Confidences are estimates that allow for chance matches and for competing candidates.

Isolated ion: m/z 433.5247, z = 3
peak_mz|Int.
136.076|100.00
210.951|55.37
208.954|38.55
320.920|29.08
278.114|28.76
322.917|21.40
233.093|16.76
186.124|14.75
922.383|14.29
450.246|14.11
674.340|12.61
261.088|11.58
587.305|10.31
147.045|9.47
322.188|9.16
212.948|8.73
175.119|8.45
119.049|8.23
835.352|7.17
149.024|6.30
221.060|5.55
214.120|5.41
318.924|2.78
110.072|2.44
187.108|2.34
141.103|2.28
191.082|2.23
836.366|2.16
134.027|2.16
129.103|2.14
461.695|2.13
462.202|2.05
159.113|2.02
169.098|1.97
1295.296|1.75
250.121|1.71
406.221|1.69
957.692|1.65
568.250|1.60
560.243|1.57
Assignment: YNVSC(cam)SHQ(deam)FR
Conf.: 98%
Formula: C55H79N17O18S
Monoisotopic mass: 1297.5510 Da
Mass error: +1.0 ppm
Matched intensity: 40%
Measured neutral mass: 1297.552 Da
Order not shown by the fragments: C5-Q8
Peak annotations: 110.07 is imm H, 136.08 is imm Y, 175.12 is y1, 250.12 is a2, 261.09 is b2-17, 278.11 is b2, 322.19 is y2, 461.70 is y7^2, 568.25 is y9^2, 835.35 is y6, 922.38 is y7

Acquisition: Sample source (organism): Homo sapiens. Protein cleavage by trypsin. Fragmentation type: HCD.